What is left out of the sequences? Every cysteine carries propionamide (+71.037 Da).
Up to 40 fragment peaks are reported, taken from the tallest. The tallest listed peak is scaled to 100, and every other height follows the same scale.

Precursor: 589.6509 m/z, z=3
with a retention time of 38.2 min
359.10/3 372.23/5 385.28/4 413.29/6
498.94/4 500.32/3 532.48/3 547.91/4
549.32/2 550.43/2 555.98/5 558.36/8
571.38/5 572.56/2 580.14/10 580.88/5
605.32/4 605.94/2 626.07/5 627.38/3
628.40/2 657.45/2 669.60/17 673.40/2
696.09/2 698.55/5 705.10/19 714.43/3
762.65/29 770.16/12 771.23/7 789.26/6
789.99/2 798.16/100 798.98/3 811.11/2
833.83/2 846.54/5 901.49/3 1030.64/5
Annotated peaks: 359.10 = b4, 372.23 = y3, 547.91 = y10²⁺, 558.36 = y5, 605.32 = b12²⁺, 626.07 = y11²⁺, 657.45 = y6, 669.60 = y12²⁺, 673.40 = b7, 705.10 = y13²⁺, 762.65 = y14²⁺, 770.16 = b8, 798.16 = y15²⁺
Best match: TAADASRPLLNVADPQK
Posterior probability: 0.99
Lower-ranked matches: n/a
PTMs: none
Formula: C75H127N23O26
Bonds covered: 10 of 16
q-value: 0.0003
Observed mass: 1765.931 Da
Residues whose order the peaks leave open: T1-A2, L9-N11, A13-D14, P15-K17

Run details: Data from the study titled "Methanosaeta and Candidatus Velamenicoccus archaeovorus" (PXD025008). Differential ultracentrifugation (10 000 S and 100 S), protein extraction, SDS-PAGE with 10 slices per lane, in-gel trypsin digestion, C18 ZipTip cleanup, Easy-nLC II nano-HPLC with LTQ Orbitrap Velos MS/MS. Experimental condition: run type: fraction series; organism: Methanosaeta and Candidatus Velamenicoccus archaeovorus (enrichment culture); material: cells; medium: methanogenic medium with limonene as carbon source; extract: 10 000 S pellet (10kS cells); fraction: gel slice 10. Protease for the digest: trypsin. Mass spectrometer: LTQ Orbitrap Velos. Fragmentation method: CID. MS2 resolution: low (0.5 m/z tolerance).